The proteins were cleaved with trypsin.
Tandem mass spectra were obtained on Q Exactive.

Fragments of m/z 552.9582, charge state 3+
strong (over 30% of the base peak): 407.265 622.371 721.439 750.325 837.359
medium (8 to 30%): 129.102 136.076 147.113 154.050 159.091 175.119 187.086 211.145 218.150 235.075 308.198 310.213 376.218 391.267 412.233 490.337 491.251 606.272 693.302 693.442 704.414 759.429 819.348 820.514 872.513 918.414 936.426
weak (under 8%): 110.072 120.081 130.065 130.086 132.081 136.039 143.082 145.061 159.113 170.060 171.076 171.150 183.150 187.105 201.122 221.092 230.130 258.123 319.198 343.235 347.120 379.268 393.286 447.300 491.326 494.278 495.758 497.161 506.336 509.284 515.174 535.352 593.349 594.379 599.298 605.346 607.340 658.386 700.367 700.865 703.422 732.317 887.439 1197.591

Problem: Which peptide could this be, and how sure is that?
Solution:
#1 KWPPLVVSGSDDGTAK (very strong)

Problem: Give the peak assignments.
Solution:
- 129.10: y1-H2O
- 130.09: y1-NH3
- 145.06: int(SG)
- 147.11: y1
- 159.09: imm W
- 183.15: int(PL-CO)
- 201.12: y2-NH3
- 211.15: int(PL)
- 218.15: y2
- 308.20: int(PPL)
- 310.21: int(PLV)
- 319.20: y3
- 347.12: int(SGSD)
- 376.22: y4
- 407.27: int(PPLV)
- 412.23: b3
- 494.28: int(WPPL)
- 506.34: int(PPLVV)
- 509.28: b4
- 594.38: a5
- 605.35: b5-NH3
- 606.27: y6
- 622.37: b5
- 693.30: y7
- 693.44: a6
- 703.42: b6-H2O
- 704.41: b6-NH3
- 721.44: b6
- 732.32: y8-H2O
- 750.33: y8
- 819.35: y9-H2O
- 820.51: b7
- 837.36: y9
- 918.41: y10-H2O
- 936.43: y10

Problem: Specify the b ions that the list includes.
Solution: b3, b4, b5, b6 and b7.

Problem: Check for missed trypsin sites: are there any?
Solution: The peptide has 1, after K1.

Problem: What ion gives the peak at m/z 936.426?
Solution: mz=936.426; ion=y10; description=the last 10 residues (VSGSDDGTAK), charge 1+

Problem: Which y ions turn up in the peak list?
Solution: y1, y2, y3, y4, y6, y7, y8, y9 and y10.